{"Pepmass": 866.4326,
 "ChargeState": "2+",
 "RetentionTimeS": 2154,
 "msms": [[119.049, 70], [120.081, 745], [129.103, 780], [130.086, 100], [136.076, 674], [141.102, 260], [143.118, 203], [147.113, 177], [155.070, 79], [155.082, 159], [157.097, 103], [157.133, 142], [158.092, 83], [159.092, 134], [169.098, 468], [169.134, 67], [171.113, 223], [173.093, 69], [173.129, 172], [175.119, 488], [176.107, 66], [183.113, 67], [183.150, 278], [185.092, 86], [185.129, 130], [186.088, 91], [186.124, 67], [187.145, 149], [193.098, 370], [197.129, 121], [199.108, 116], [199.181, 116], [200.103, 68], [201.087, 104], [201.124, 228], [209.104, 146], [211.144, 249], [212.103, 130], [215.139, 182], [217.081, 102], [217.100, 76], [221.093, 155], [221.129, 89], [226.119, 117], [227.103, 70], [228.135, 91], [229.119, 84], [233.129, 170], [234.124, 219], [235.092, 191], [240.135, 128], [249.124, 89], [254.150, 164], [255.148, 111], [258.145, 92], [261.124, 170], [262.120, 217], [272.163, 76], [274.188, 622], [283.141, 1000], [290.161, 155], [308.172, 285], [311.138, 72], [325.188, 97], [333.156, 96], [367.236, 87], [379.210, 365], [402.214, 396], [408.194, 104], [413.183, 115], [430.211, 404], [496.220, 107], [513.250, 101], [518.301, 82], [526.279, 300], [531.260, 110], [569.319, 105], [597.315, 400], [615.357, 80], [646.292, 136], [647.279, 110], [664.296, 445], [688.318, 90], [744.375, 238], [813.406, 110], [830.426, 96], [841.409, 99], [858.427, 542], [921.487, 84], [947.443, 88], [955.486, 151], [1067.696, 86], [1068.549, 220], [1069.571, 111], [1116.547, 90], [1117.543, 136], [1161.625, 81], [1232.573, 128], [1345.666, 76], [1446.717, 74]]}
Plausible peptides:
* GLHAFAFNPIPANFTD, probability 0.99
PTMs: none; Monoisotopic mass: 1730.8417 Da; Share of listed intensity explained: 34%; Cleavages seen: 9 of 15; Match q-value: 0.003; From protein: Putative monohem cytochrome c (NITMOv2_3641, A0A0K2GGE8); Location: 265-280; Species: Nitrospira moscoviensis
Annotation:
ion	m/z
F immonium	120.081
a2	143.118
b2	171.113
y2-H2O	217.081
y2	235.092
internal-PAN	283.141
b3-H2O	290.161
b3	308.172
internal-NPI	325.188
internal-AFN	333.156
b4	379.210
internal-AFNP	430.211
b5	526.279
internal-PANFT	531.260
a6	569.319
b6	597.315
y6	664.296
a8	830.426
b8-NH3	841.409
b8	858.427
b9	955.486
y10-H2O	1117.543

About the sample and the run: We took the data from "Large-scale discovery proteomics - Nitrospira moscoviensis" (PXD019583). Biological source: Nitrospira moscoviensis. Cleavage enzyme: trypsin. Instrument: Q Exactive.